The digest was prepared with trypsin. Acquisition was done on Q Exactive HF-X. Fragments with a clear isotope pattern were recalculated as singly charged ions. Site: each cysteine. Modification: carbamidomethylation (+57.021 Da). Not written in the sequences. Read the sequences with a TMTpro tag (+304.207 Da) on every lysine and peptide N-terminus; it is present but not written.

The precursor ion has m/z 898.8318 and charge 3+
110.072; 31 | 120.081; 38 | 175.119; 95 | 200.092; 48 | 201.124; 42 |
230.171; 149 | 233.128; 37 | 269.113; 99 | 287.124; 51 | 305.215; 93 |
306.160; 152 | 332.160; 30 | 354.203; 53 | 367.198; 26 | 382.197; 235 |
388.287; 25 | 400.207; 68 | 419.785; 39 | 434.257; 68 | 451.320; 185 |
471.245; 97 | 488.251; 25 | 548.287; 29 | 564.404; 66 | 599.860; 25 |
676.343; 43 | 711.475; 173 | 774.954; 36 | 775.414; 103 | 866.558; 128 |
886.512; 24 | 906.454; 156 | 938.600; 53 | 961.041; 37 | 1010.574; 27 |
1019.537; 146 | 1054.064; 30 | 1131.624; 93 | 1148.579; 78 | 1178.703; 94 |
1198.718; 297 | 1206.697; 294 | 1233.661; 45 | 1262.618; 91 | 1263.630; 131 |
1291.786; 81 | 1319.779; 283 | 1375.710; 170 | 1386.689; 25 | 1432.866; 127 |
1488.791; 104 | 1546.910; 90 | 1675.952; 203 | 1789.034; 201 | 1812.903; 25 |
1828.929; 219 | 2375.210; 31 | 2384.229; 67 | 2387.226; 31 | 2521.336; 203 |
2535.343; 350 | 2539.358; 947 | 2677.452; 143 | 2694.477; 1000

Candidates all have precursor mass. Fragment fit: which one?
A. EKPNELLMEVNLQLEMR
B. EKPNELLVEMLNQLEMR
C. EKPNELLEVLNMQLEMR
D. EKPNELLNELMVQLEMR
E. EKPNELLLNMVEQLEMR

Answer: D
Matching the b and y ions to the spectrum gives 14 for A, 13 for B, 13 for C, 20 for D and 13 for E.

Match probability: 99%
Peak assignments:
ion	m/z
y1	175.119
y2	306.160
y4	548.287
y5	676.343
y6	775.414
y7	906.454
y8	1019.537
y9	1148.579
y10	1262.618
y11	1375.710
y12	1488.791
y15	1828.929
b1	434.257
b2	866.558
b5	1206.697
b6	1319.779
b7	1432.866
b8	1546.910
b9	1675.952
b10	1789.034
b10-NH3(2+)	886.512
a5	1178.703
a6	1291.786
p	2694.477
whole tag	305.215
y10 13C	1263.630